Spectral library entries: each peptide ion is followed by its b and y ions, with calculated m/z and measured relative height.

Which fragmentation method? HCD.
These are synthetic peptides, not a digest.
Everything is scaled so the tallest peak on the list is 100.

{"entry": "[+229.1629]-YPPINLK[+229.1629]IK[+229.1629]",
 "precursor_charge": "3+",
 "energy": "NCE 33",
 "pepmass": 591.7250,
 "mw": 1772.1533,
 "moz": [376.276, 393.234, 423.812, 480.355, 489.360, 490.286, 537.376, 593.918, 642.444, 690.971, 699.450, 700.423, 814.466],
 "rel": [8.0, 44.0, 2.0, 4.0, 6.0, 3.0, 5.0, 2.0, 11.0, 100.0, 4.0, 2.0, 1.0],
 "assignment": ["y1", "b1", "y3(2+)", "y4(2+)", "y2", "b2", "y5(2+)", "y6(2+)", "y7(2+)", "y8(2+)", "b8(2+)", "b4", "b5"]}

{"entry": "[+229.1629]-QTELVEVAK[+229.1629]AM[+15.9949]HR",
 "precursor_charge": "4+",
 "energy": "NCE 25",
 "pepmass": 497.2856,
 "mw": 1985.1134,
 "moz": [175.119, 312.178, 353.209, 358.229, 396.224, 429.246, 444.258, 459.276, 466.941, 479.776, 529.311, 588.319, 593.832, 643.366, 699.908, 701.403, 800.472, 929.514],
 "rel": [5.7, 1.9, 3.8, 1.9, 7.6, 15.1, 7.6, 5.7, 3.8, 30.2, 37.7, 49.0, 100.0, 37.7, 11.3, 66.0, 13.2, 9.4],
 "assignment": ["y1", "y2", "y7(3+)", "b1", "y8(3+)", "y9(3+)", "y5(2+)", "b2", "y10(3+)", "y6(2+)", "y7(2+)", "b3", "y8(2+)", "y9(2+)", "y10(2+)", "b4", "b5", "b6"]}

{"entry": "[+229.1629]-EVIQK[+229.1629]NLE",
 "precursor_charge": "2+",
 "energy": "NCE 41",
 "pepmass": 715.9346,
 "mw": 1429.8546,
 "moz": [359.213, 458.281, 528.845, 571.365, 585.866, 642.408, 699.424, 732.445, 860.504, 973.588, 1072.656],
 "rel": [99.0, 100.0, 18.0, 63.0, 40.0, 9.0, 54.0, 35.0, 28.0, 22.0, 14.0],
 "assignment": ["b1", "b2", "b5(2+)", "b3", "b6(2+)", "b7(2+)", "b4", "y4", "y5", "y6", "y7"]}

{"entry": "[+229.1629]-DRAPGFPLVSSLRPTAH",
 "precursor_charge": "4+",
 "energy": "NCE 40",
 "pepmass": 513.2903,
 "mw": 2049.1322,
 "moz": [156.077, 227.114, 251.153, 286.671, 345.197, 363.708, 425.214, 437.243, 484.270, 485.769, 542.311, 542.649, 589.338, 591.845, 608.682, 632.362, 635.361, 678.877, 694.399, 726.410, 735.419, 781.432, 868.464, 873.478, 967.532, 1080.616],
 "rel": [100.0, 5.0, 11.0, 2.0, 11.0, 9.0, 6.0, 43.0, 5.0, 24.0, 30.0, 10.0, 3.0, 11.0, 19.0, 7.0, 6.0, 6.0, 2.0, 2.0, 2.0, 5.0, 12.0, 5.0, 5.0, 2.0],
 "assignment": ["y1", "y2", "b2(2+)", "b3(2+)", "b1", "b5(2+)", "y4", "b6(2+)", "y9(2+)", "b7(2+)", "b8(2+)", "b13(3+)", "y11(2+)", "b9(2+)", "b15(3+)", "b16(3+)", "b10(2+)", "b11(2+)", "y6", "b5", "b12(2+)", "y7", "y8", "b6", "y9", "y10"]}

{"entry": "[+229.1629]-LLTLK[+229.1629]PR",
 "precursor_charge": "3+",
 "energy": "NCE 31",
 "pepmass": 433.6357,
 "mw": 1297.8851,
 "moz": [175.119, 272.172, 315.218, 343.254, 371.760, 422.284, 456.338, 478.826, 514.368, 557.386, 562.894, 629.430, 670.470, 742.514, 843.561, 956.645],
 "rel": [16.0, 14.0, 2.0, 9.0, 3.0, 5.0, 9.0, 19.0, 100.0, 15.0, 11.0, 1.0, 5.0, 2.0, 4.0, 3.0],
 "assignment": ["y1", "y2", "y3(2+)", "b1", "y4(2+)", "y5(2+)", "b2", "y6(2+)", "b5(2+)", "b3", "b6(2+)", "y3", "b4", "y4", "y5", "y6"]}

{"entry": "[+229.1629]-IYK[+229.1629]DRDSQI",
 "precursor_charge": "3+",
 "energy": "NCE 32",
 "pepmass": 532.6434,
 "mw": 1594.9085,
 "moz": [489.805, 618.321],
 "rel": [100.0, 33.3],
 "assignment": ["b4(2+)", "y5"]}

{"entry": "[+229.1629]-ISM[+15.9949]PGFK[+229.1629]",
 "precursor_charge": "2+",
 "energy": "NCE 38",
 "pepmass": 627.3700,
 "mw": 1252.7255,
 "moz": [339.213, 343.254, 376.276, 430.286, 523.344, 577.322, 580.366, 677.418, 824.454, 878.464, 911.486],
 "rel": [6.0, 60.0, 33.0, 51.0, 11.0, 13.0, 12.0, 100.0, 2.0, 2.0, 6.0],
 "assignment": ["y4(2+)", "b1", "y1", "b2", "y2", "b3", "y3", "y4", "y5", "b6", "y6"]}

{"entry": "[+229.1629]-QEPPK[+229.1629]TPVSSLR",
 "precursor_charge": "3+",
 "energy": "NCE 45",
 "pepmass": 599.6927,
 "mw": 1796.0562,
 "moz": [175.119, 288.203, 358.229, 375.235, 462.267, 487.271, 519.821, 558.851, 561.336, 570.345, 584.324, 607.377, 655.903, 658.388, 668.405, 711.922, 720.425, 755.438, 759.436, 811.980, 1116.694, 1139.682, 1213.747, 1310.799, 1422.836],
 "rel": [81.0, 8.0, 83.0, 6.0, 10.0, 100.0, 30.0, 2.0, 14.0, 29.0, 16.0, 29.0, 38.0, 42.0, 7.0, 8.0, 5.0, 2.0, 16.0, 2.0, 4.0, 5.0, 12.0, 10.0, 1.0],
 "assignment": ["y1", "y2", "b1", "y3", "y4", "b2", "b5(2+)", "y8(2+)", "y5", "b6(2+)", "b3", "y9(2+)", "y10(2+)", "y6", "b8(2+)", "b9(2+)", "y11(2+)", "b10(2+)", "y7", "b11(2+)", "y8", "b6", "y9", "y10", "b9"]}

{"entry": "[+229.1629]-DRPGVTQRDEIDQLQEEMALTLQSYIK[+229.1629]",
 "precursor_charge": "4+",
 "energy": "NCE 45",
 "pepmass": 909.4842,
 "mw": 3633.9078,
 "moz": [345.197, 376.276, 418.897, 489.360, 501.298, 537.948, 570.328, 580.634, 618.329, 627.841, 652.423, 661.015, 692.363, 704.029, 739.455, 747.043, 806.418, 867.514, 870.447, 926.989, 927.483, 980.598, 991.019, 1055.540, 1097.580, 1120.061, 1185.582],
 "rel": [18.0, 100.0, 4.0, 49.0, 11.0, 34.0, 6.0, 20.0, 11.0, 19.0, 28.0, 27.0, 9.0, 17.0, 45.0, 21.0, 81.0, 15.0, 18.0, 16.0, 12.0, 7.0, 10.0, 15.0, 5.0, 26.0, 6.0],
 "assignment": ["b1", "y1", "b9(3+)", "y2", "b2", "b12(3+)", "b8(2+)", "b13(3+)", "b14(3+)", "b9(2+)", "y3", "b15(3+)", "b10(2+)", "b16(3+)", "y4", "b17(3+)", "b12(2+)", "y5", "b13(2+)", "b14(2+)", "y21(3+)", "y6", "b15(2+)", "b16(2+)", "y26(3+)", "b17(2+)", "b18(2+)"]}

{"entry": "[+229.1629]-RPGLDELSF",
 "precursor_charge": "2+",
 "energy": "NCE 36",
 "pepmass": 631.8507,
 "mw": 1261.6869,
 "moz": [166.086, 253.118, 384.732, 386.271, 449.253, 505.795, 549.311, 768.457, 877.430, 897.499, 1010.583, 1097.615],
 "rel": [24.0, 24.0, 100.0, 11.0, 78.0, 23.0, 23.0, 24.0, 5.0, 35.0, 11.0, 5.0],
 "assignment": ["y1", "y2", "b5(2+)", "b1", "b6(2+)", "b7(2+)", "b8(2+)", "b5", "y8", "b6", "b7", "b8"]}

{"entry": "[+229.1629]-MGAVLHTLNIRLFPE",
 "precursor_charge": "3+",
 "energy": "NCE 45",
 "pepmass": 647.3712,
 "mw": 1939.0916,
 "moz": [148.060, 245.113, 361.211, 392.182, 418.232, 419.744, 470.268, 489.269, 583.831, 588.338, 661.367, 701.422, 718.424, 774.451, 838.481, 888.494, 1001.578, 1102.625, 1239.684],
 "rel": [3.0, 28.0, 9.0, 3.0, 22.0, 5.0, 5.0, 100.0, 4.0, 85.0, 2.0, 34.0, 3.0, 3.0, 2.0, 6.0, 6.0, 8.0, 2.0],
 "assignment": ["y1", "y2", "b1", "y3", "b2", "b6(2+)", "b7(2+)", "b3", "b9(2+)", "b4", "y5", "b5", "b11(2+)", "y6", "b6", "y7", "y8", "y9", "y10"]}

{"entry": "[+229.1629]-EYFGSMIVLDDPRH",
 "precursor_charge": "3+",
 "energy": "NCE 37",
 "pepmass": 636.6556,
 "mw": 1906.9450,
 "moz": [156.077, 205.119, 359.213, 376.688, 409.231, 522.276, 524.258, 639.284, 669.345, 726.366, 752.369, 813.398, 851.437, 944.439, 964.521, 1057.523, 1156.591],
 "rel": [18.0, 2.0, 4.0, 1.0, 100.0, 7.0, 2.0, 7.0, 4.0, 10.0, 12.0, 37.0, 11.0, 30.0, 3.0, 9.0, 2.0],
 "assignment": ["y1", "y3(2+)", "b1", "y6(2+)", "y3", "b2", "y4", "y5", "b3", "b4", "y6", "b5", "y7", "b6", "y8", "b7", "b8"]}

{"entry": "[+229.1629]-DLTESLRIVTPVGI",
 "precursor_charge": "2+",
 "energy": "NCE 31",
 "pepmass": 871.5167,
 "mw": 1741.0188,
 "moz": [189.123, 288.192, 345.197, 385.245, 458.281, 486.292, 522.798, 559.329, 579.340, 628.874, 679.398, 688.371, 727.924, 775.404, 777.459, 805.969, 854.546, 888.488, 967.630, 1054.662, 1183.704, 1256.741, 1284.752, 1357.789, 1397.836],
 "rel": [8.0, 10.0, 65.0, 100.0, 33.0, 32.0, 18.0, 17.0, 10.0, 25.0, 53.0, 25.0, 16.0, 8.0, 90.0, 56.0, 9.0, 11.0, 8.0, 17.0, 8.0, 10.0, 17.0, 18.0, 16.0],
 "assignment": ["y2", "y3", "b1", "y4", "b2", "y5", "b7(2+)", "b3", "b8(2+)", "b9(2+)", "b10(2+)", "b4", "b11(2+)", "b5", "b12(2+)", "b13(2+)", "y8", "b6", "y9", "y10", "y11", "b9", "y12", "b10", "y13"]}

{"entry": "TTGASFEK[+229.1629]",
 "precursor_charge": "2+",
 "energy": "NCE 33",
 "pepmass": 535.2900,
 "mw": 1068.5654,
 "moz": [203.103, 260.124, 331.161, 370.213, 376.276, 505.318, 652.387, 739.419, 810.456, 867.477],
 "rel": [25.0, 29.0, 6.0, 3.0, 67.0, 100.0, 75.0, 99.0, 20.0, 73.0],
 "assignment": ["b2", "b3", "b4", "y4(2+)", "y1", "y2", "y3", "y4", "y5", "y6"]}